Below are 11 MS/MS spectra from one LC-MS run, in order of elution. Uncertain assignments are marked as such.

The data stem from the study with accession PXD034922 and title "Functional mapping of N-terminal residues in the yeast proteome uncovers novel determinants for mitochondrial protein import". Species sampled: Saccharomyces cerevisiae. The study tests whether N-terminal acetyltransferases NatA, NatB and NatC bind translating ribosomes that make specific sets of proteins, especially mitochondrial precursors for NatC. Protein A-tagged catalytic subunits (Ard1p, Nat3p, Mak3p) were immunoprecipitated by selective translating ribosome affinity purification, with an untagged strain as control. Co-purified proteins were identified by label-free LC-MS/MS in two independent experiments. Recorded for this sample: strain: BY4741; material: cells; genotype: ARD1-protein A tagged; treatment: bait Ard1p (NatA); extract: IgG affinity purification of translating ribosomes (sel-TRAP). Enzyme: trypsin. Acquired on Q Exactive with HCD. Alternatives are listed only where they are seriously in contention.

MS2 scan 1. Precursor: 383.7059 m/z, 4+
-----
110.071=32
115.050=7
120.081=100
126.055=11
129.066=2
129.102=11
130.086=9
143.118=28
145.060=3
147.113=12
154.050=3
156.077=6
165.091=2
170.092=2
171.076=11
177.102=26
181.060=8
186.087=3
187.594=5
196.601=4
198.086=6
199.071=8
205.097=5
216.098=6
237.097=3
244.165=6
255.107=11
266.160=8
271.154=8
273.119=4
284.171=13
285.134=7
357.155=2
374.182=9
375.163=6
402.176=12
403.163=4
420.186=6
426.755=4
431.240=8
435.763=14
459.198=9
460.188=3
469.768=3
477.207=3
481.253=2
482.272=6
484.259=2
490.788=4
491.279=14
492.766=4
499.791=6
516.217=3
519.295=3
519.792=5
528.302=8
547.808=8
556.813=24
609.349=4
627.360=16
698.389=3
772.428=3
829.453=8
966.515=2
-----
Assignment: QSGFGGQTK(me)PVFHK (prob. 90%)
What each peak is: {"y1": 147.113, "y2": 284.171, "y3": 431.240, "y5": 627.360, "y7 2+": 435.763, "y8 2+": 499.791, "y9 2+": 528.302, "y10 2+": 556.813, "b2": 216.098, "b3": 273.119, "b4": 420.186, "b5": 477.207, "y1-H2O": 129.102, "y1-NH3": 130.086, "y2-H2O": 266.160, "y7-H2O 2+": 426.755, "y8-H2O 2+": 490.788, "y8-NH3 2+": 491.279, "y9-H2O 2+": 519.295, "y9-NH3 2+": 519.792, "y10-H2O 2+": 547.808, "b2-H2O": 198.086, "b2-NH3": 199.071, "b3-H2O": 255.107, "b4-H2O": 402.176, "b4-NH3": 403.163, "b5-H2O": 459.198, "b6-H2O": 516.217, "internal GG": 115.050, "internal SG": 145.060, "internal GF-CO": 177.102, "internal GQ": 186.087, "internal GF": 205.097, "internal TK(me)": 244.165, "internal FH": 285.134, "internal PVFH": 481.253, "H immonium": 110.071, "F immonium": 120.081}

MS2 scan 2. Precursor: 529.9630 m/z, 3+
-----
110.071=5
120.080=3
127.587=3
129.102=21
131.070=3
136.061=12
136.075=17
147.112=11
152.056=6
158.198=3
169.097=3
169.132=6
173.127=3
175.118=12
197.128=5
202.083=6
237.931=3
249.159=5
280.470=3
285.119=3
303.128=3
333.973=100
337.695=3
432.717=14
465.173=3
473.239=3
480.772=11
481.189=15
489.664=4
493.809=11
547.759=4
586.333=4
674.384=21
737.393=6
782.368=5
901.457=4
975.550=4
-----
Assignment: SNTIPVTSIPSTNKK as its M+1 isotope (prob. 90%)
What each peak is: {"y1": 147.112, "y6": 674.384, "y6 2+": 337.695, "y9": 975.550, "y11 2+": 586.333, "b2": 202.083, "b3": 303.128, "y1-H2O": 129.102, "b3-H2O": 285.119}

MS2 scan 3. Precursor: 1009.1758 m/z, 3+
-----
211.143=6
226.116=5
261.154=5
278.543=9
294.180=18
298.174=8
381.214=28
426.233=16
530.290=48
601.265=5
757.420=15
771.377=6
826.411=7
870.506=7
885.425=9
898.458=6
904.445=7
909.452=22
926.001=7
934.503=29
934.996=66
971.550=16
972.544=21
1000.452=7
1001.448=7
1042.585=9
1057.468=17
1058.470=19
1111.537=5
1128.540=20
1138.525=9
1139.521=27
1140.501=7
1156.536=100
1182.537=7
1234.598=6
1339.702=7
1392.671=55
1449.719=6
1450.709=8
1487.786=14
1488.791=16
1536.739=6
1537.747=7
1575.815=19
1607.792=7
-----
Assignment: HATQYGLNN(deam)GVPPVSPYGQATINLPTANK as its M+2 isotope (prob. 90%)
What each peak is: {"y2": 261.154, "y5": 530.290, "y7": 757.420, "y8": 870.506, "y9": 971.550, "y10": 1042.585, "y14": 1487.786, "y18 2+": 934.503, "b5": 601.265, "b7": 771.377, "b8": 885.425, "b9": 1000.452, "b10": 1057.468, "b11": 1156.536, "b14": 1449.719, "b15": 1536.739, "y18-NH3 2+": 926.001, "b11-H2O": 1138.525, "b11-NH3": 1139.521, "a11": 1128.540, "internal LP": 211.143, "internal VPP": 294.180, "internal PPVS": 381.214, "internal NLPT": 426.233, "y18 2+ 13C": 934.996, "b9 13C": 1001.448, "b10 13C": 1058.470, "b14 13C": 1450.709, "y14 13C": 1488.791, "b15 13C": 1537.747}

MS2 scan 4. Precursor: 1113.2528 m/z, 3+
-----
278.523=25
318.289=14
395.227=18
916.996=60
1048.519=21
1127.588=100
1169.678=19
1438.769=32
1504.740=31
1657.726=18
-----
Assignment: YVKPMTSVANASPASPPLSPTIPETDVLQTPK as its M+1 isotope (prob. 60%)
What each peak is: {"y10": 1127.588, "y13": 1438.769, "y17 2+": 916.996, "b15": 1504.740, "internal SPPL": 395.227}

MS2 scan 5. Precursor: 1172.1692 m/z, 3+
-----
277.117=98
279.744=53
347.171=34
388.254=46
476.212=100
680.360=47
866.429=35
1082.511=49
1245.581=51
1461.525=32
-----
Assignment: AQFEIEEGENFKEDDENNEYDTWYELQK as its M+2 isotope (prob. 70%) or AQFEIEEGENFKEDDEN(deam)NEYDTWYELQK as its M+1 isotope (prob. 10%) or AQFEIEEGEN(deam)FKEDDENNEYDTWYELQK as its M+1 isotope (prob. 5%) or AQFEIEEGENFKEDDENN(deam)EYDTWYELQK as its M+1 isotope (prob. 5%)
What each peak is (best match): {"y3": 388.254, "y5": 680.360, "y6": 866.429, "y8": 1082.511, "y9": 1245.581, "b3": 347.171, "b4": 476.212, "internal FE": 277.117}

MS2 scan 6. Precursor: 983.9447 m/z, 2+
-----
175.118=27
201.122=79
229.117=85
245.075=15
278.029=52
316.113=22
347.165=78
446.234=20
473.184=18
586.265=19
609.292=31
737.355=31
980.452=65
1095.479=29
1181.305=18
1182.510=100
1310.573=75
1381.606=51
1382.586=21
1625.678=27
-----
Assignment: DLIDEAQSN(deam)GWQYVGDR (prob. 99%)
What each peak is: {"y1": 175.118, "y3": 347.165, "y4": 446.234, "y5": 609.292, "y6": 737.355, "y8": 980.452, "y9": 1095.479, "y10": 1182.510, "y11": 1310.573, "y12": 1381.606, "y14": 1625.678, "b2": 229.117, "b5": 586.265, "a2": 201.122, "internal DE": 245.075, "internal DEA": 316.113}

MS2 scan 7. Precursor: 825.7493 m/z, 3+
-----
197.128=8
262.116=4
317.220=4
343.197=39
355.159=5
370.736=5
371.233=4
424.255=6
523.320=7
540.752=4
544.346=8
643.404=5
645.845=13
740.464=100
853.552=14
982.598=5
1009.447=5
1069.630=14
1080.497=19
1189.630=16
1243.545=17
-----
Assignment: KDVHFTQMAYYSEIPVGGLVAK, carrying a sodium ion in place of a proton (+21.982 Da) at an undetermined site (prob. 40%)
What each peak is: {"y3": 317.220, "y6": 544.346, "y7": 643.404, "y8": 740.464, "y8 2+": 370.736, "y9": 853.552, "y10": 982.598, "y11": 1069.630, "b8": 1009.447, "b9": 1080.497, "b9 2+": 540.752, "b10": 1243.545, "internal PV": 197.128, "internal PVGGL": 424.255}

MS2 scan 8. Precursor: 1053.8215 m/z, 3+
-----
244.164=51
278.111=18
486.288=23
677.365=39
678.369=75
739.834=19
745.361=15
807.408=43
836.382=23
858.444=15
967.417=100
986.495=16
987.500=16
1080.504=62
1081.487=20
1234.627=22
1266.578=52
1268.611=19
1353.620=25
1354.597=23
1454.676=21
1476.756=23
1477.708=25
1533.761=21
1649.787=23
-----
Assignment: APLPDHGGIQNDFDLNTSWIMNDSEFPK as its M+1 isotope (prob. 55%) or APLPDHGGIQN(deam)DFDLNTSWIMNDSEFPK (prob. 25%)
What each peak is (best match): {"y2": 244.164, "y7": 836.382, "y8": 967.417, "y9": 1080.504, "y10": 1266.578, "y11": 1353.620, "y12": 1454.676, "b8": 745.361, "b9": 858.444, "b10": 986.495, "b10 13C": 987.500}

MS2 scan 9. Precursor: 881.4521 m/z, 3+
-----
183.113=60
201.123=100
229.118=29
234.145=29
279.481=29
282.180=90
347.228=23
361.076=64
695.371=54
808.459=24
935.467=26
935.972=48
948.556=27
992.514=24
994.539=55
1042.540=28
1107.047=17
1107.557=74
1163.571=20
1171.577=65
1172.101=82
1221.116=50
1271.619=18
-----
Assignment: VTVEETLSDRVESTTWLNSFLSK as its M+1 isotope (prob. 99%)
What each peak is: {"y2": 234.145, "y3": 347.228, "y6": 695.371, "y7": 808.459, "y8": 994.539, "y16 2+": 935.467, "y18 2+": 1042.540, "y19 2+": 1107.047, "y20 2+": 1171.577, "y21 2+": 1221.116, "y22 2+": 1271.619, "b2": 201.123, "b2-H2O": 183.113, "b3-H2O": 282.180, "internal VE": 229.118, "y16 2+ 13C": 935.972, "y19 2+ 13C": 1107.557}

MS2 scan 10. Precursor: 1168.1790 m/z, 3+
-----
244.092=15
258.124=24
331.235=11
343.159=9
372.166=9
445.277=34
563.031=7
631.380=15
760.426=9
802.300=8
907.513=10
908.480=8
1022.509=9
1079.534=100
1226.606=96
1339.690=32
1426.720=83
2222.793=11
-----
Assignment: EVNENSYDEDM(ox)DDTTSNVSLFGDFESVNLAK as its M+2 isotope (prob. 80%) or EVNEN(deam)SYDEDM(ox)DDTTSNVSLFGDFESVNLAK as its M+1 isotope (prob. 5%)
What each peak is (best match): {"y3": 331.235, "y4": 445.277, "y6": 631.380, "y7": 760.426, "y9": 1022.509, "y10": 1079.534, "y11": 1226.606, "y12": 1339.690, "y13": 1426.720, "b3": 343.159, "internal NE": 244.092}

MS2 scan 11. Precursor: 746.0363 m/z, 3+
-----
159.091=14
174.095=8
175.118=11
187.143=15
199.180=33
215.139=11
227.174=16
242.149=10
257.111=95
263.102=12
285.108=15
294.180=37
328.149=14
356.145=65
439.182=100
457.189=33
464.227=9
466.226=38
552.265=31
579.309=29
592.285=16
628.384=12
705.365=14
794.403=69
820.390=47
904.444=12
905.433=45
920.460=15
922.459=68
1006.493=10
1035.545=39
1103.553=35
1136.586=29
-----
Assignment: LILFDNDWNPSVDLQAMSR as its M+2 isotope (prob. 85%)
What each peak is: {"y1": 175.118, "y4": 464.227, "y5": 592.285, "y6": 705.365, "y7": 820.390, "y9": 1006.493, "y10": 1103.553, "b2": 227.174, "a2": 199.180, "W immonium": 159.091}